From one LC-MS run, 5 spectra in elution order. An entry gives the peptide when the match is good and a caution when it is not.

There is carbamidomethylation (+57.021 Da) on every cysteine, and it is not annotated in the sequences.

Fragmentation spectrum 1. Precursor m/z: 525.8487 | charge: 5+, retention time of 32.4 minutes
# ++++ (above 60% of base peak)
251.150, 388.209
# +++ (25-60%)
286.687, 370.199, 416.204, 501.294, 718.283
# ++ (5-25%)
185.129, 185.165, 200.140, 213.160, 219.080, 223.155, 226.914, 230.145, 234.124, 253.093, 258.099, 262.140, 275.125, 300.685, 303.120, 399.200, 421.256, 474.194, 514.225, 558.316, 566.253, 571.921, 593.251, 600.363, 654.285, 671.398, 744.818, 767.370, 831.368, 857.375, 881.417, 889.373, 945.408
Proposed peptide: IHHLVAIAM(diox)AHEMGHNLGM(ox)DHDK
Certainty: 0.45
Other possibilities: IHHLVAIAMAHEM(diox)GHNLGM(ox)DHDK - 0.40; other - 0.15
Measured neutral mass: 2624.207 Da
Fragment annotation, assuming the first: 262.140 y2, 399.200 y3, 514.225 y4, 718.283 y6, 831.368 y7, 945.408 y8, 251.150 b2, 388.209 b3, 501.294 b4, 600.363 b5, 300.685 b5 2+, 671.398 b6, 654.285 y6-CH4SO, 767.370 y7-CH4SO, 881.417 y8-CH4SO, 370.199 b3-H2O, 223.155 a2, 185.129 internal AI, 185.165 internal LV-CO, 213.160 internal LV, 253.093 internal DH, 275.125 internal HH, 421.256 internal HLVA

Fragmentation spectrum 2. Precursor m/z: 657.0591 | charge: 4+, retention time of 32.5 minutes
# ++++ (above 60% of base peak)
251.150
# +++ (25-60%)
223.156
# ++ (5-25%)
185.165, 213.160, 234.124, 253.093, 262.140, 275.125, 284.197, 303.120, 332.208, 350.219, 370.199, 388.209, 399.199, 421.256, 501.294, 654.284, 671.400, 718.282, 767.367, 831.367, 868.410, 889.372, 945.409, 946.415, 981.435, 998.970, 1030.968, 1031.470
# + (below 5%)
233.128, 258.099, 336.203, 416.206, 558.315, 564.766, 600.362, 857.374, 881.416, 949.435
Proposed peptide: IHHLVAIAM(diox)AHEMGHNLGM(ox)DHDK
Certainty: 0.20
Other possibilities: IHHLVAIAMAHEM(diox)GHNLGM(ox)DHDK - 0.20; other - 0.60
Measured neutral mass: 2624.207 Da
Fragment annotation, assuming the first: 262.140 y2, 399.199 y3, 718.282 y6, 831.367 y7, 945.409 y8, 251.150 b2, 388.209 b3, 501.294 b4, 600.362 b5, 671.400 b6, 336.203 b6 2+, 654.284 y6-CH4SO, 767.367 y7-CH4SO, 881.416 y8-CH4SO, 370.199 b3-H2O, 223.156 a2, 185.165 internal LV-CO, 213.160 internal LV, 253.093 internal DH, 275.125 internal HH, 284.197 internal LVA, 350.219 internal HLV, 421.256 internal HLVA, 946.415 y8 M+1

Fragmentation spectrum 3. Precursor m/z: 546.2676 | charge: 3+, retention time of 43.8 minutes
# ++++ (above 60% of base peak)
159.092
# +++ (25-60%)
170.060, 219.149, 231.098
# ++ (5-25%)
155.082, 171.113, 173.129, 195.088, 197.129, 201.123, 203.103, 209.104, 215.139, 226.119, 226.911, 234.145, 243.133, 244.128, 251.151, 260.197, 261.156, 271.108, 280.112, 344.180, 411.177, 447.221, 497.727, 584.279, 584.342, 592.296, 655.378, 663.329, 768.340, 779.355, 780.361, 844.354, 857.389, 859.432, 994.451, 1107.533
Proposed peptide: WTEIIHAW(ox)HGENK
Certainty: 0.75
Other possibilities: other - 0.25
Measured neutral mass: 1635.781 Da
Fragment annotation: 261.156 y2, 447.221 y4, 584.279 y5, 857.389 y7, 994.451 y8, 497.727 y8 2+, 1107.533 y9, 244.128 y2-NH3, 768.340 y6-H2O, 344.180 internal TEI, 411.177 internal HAW(ox), 159.092 immonium W

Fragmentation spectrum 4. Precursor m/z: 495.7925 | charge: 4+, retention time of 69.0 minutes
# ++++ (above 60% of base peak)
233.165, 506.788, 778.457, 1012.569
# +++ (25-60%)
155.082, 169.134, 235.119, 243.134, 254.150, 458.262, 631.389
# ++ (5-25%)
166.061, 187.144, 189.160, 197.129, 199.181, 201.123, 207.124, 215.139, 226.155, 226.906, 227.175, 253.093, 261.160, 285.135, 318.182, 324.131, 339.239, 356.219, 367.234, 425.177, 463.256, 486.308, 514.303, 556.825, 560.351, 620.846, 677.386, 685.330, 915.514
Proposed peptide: unassigned
Measured neutral mass: 1979.141 Da

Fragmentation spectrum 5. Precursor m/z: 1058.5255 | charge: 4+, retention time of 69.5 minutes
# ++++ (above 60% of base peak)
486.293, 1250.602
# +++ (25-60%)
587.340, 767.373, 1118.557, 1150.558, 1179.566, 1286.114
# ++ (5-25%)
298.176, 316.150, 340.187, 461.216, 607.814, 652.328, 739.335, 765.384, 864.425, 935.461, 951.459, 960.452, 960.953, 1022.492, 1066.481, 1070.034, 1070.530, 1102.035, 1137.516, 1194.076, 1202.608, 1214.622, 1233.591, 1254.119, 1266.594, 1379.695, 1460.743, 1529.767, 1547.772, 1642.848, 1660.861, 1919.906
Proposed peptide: LDSPVSNSEHIAPLSLPSSPPSVGSVCHIM(ox)GW(diox)GSITPIEK
Certainty: 0.35
Other possibilities: other - 0.65
Measured neutral mass: 4230.073 Da
Fragment annotation: 486.293 y4, 587.340 y5, 1266.594 y11, 1379.695 y12, 1919.906 y17, 960.452 y17 2+, 1102.035 y20 2+, 1150.558 y21 2+, 767.373 y21 3+, 1194.076 y22 2+, 1286.114 y24 2+, 316.150 b3, 1066.481 b10, 1179.566 b11, 1250.602 b12, 1460.743 b14, 1547.772 b15, 1660.861 b16, 951.459 b28 3+, 1202.608 y11-CH4SO, 1070.034 y20-CH4SO 2+, 1118.557 y21-CH4SO 2+, 1254.119 y24-CH4SO 2+, 1233.591 b12-NH3, 1529.767 b15-H2O, 765.384 b15-H2O 2+, 1642.848 b16-H2O, 298.176 internal PLS, 340.187 internal PIE, 960.953 y17 2+ M+1, 1070.530 y20-CH4SO 2+ M+1

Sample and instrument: The sample was digested using trypsin. MS instrument: Orbitrap Exploris 480 | fragmentation: HCD.